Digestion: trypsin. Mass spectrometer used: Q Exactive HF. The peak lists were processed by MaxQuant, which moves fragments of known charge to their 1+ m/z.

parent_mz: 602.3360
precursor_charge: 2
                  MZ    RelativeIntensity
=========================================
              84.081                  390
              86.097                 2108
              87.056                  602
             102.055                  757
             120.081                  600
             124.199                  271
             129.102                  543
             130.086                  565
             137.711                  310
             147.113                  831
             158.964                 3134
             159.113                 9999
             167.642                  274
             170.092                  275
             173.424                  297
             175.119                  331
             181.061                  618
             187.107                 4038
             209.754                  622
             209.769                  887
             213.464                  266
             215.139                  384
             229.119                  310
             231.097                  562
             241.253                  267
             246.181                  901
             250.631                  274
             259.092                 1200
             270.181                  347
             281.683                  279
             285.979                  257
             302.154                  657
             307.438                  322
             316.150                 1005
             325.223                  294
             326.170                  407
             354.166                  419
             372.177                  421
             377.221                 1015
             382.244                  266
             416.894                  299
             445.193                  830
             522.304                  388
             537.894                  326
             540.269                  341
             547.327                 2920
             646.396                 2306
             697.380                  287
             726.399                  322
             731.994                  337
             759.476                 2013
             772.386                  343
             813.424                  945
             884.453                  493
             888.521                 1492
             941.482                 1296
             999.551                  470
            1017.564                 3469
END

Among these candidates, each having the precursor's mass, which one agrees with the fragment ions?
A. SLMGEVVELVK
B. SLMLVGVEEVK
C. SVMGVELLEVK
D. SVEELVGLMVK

Answer D: SVEELVGLMVK. Matched fragment ions of the b and y series: 2 for A, 2 for B, 4 for C and 11 for D.

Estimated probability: 99%
Peak labels:
84.081,imm. K-17
86.097,imm. L/I
102.055,imm. E
129.102,y1-18
130.086,y1-17
147.113,y1
159.113,a2
187.107,b2
229.119,internal-VE
231.097,internal-EE-28
246.181,y2
259.092,internal-EE
270.181,internal-LVG
302.154,internal-GLM
316.150,b3
354.166,internal-EEL-18
372.177,internal-EEL
377.221,y3
445.193,b4
540.269,b5-18
547.327,y5
646.396,y6
759.476,y7
888.521,y8
999.551,y9-18
1017.564,y9